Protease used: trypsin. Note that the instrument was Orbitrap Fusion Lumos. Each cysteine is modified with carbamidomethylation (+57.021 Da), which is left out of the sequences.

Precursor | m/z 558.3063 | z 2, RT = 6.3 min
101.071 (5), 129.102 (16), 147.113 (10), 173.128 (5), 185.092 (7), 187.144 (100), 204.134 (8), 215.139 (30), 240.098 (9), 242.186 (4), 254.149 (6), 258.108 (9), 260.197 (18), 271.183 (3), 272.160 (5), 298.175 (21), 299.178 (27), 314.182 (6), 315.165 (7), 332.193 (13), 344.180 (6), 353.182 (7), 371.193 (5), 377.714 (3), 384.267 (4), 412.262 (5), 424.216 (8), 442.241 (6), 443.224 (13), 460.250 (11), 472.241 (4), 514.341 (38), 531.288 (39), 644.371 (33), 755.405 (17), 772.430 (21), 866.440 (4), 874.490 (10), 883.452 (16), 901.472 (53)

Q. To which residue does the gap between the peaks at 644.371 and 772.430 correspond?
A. The spacing of 128.059 matches glutamine (Q), whose residue mass is 128.059.

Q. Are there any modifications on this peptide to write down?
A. None to report.

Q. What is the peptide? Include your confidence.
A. TLEQLAQQGK, probability 0.99

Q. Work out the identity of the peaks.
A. {"187.144": "a2", "901.472": "y8", "531.288": "y5", "644.371": "y6", "215.139": "b2", "772.430": "y7", "755.405": "y7-NH3", "129.102": "y1-H2O", "332.193": "y3", "443.224": "y4-NH3", "460.250": "y4", "147.113": "y1", "240.098": "int EQ-H2O", "258.108": "int EQ", "204.134": "y2", "353.182": "int LEQ-H2O", "315.165": "y3-NH3", "442.241": "y4-H2O", "344.180": "b3", "314.182": "y3-H2O", "101.071": "imm. Q", "371.193": "int LEQ", "472.241": "b4"}